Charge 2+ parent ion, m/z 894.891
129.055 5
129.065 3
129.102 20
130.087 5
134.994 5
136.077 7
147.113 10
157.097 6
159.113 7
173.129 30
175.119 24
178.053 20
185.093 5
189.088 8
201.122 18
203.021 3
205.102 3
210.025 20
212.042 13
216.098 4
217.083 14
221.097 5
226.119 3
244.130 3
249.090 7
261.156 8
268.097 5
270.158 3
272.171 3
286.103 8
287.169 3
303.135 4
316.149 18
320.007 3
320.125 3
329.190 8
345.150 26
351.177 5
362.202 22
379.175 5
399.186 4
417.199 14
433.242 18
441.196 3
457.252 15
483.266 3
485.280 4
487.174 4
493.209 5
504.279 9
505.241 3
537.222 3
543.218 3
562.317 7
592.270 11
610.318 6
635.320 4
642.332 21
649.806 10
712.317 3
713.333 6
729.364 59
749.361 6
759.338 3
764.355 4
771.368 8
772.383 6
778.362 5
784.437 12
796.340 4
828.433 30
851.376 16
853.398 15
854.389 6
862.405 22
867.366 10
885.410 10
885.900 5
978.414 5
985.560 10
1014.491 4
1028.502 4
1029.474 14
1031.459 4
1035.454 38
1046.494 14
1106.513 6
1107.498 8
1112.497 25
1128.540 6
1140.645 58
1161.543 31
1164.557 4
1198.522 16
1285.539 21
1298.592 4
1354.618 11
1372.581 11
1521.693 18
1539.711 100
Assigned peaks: y1 = 147.113, y2 = 261.156, y3 = 362.202, y4 = 433.242, y5 = 504.279, y6 = 635.320, y7 = 749.361, y10 = 1035.454, y11 = 1198.522, y12 = 1285.539, y13 = 1372.581, y16^2+ = 851.376, b2 = 201.122, b3 = 316.149, b4 = 417.199, y1-18 = 129.102, y1-17 = 130.087, y2-17 = 244.130, b4-18 = 399.186, a2 = 173.129, imm(Y) = 136.077
Candidate: SLDTSSYGNDNMAATNK, almost certain
PTMs: none; Elemental formula: C71H113N21O31S; Theoretical neutral mass: 1787.7632 Da; Explained intensity: 26%; Cleavages seen: 14 of 16; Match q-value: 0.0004; From protein: Regulatory protein ADR1 (ADR1, P07248); Species: Saccharomyces cerevisiae; Order taken from the database: G8-D10

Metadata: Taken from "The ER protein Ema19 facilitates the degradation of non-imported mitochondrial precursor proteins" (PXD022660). The study's record names Chlamydomonas reinhardtii and Saccharomyces cerevisiae. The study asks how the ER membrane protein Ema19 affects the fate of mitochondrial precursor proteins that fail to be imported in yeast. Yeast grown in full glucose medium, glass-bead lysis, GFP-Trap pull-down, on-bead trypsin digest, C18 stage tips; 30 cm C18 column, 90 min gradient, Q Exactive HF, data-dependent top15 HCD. Experimental condition: material: cell lysate; medium: full medium with 2% glucose; extract: GFP-Trap co-immunoprecipitation, on-bead tryptic digest. Digestion: trypsin. Tandem mass spectra were obtained on Q Exactive HF. Fragment peaks have been charge-reduced to 1+ wherever their charge could be determined.